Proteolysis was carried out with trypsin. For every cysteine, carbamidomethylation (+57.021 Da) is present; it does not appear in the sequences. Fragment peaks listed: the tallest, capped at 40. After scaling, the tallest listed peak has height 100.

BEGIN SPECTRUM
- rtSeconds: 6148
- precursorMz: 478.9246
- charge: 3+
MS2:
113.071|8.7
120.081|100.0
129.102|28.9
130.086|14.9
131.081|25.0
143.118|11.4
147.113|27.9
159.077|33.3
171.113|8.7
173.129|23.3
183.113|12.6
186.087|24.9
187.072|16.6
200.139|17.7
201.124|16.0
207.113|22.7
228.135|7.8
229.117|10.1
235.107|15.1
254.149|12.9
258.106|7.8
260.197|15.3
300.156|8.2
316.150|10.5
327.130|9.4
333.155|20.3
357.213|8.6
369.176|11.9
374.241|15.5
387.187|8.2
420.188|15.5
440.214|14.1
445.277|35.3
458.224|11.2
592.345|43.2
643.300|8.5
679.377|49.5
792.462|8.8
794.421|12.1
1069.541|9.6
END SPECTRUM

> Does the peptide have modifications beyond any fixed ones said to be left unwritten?
No, nothing to report.

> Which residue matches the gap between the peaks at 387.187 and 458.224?
Gap: 71.037 | Match: alanine (A) | Residue mass: 71.037

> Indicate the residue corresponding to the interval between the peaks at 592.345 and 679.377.
The two peaks differ by 87.032; this matches serine (S), residue mass 87.032.

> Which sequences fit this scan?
{"ASLDAANLSFANIK": "99%"}

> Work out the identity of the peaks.
imm(F)	120.081
y1-H2O	129.102
y1-NH3	130.086
a2	131.081
y1	147.113
b2	159.077
internal SL-CO	173.129
internal SL-H2O	183.113
internal AN	186.087
internal DA	187.072
internal NL-CO	200.139
internal SL	201.124
internal SF-CO	207.113
internal NL	228.135
internal LD	229.117
internal SF	235.107
b3-H2O	254.149
internal DAA	258.106
y2	260.197
internal LDA	300.156
internal SLD	316.150
internal FAN	333.155
y3-NH3	357.213
b4-H2O	369.176
y3	374.241
b4	387.187
internal SFAN	420.188
b5-H2O	440.214
y4	445.277
b5	458.224
y5	592.345
b7	643.300
y6	679.377
y7	792.462

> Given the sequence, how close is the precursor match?
The theoretical m/z is 478.9244, which gives an error of +0.4 ppm.

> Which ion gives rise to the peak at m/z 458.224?
At m/z 458.224: b5, corresponding to the first 5 residues (ASLDA), charge 1+.

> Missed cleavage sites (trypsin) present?
Zero missed sites.

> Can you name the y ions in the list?
y1, y2, y3, y4, y5, y6 and y7.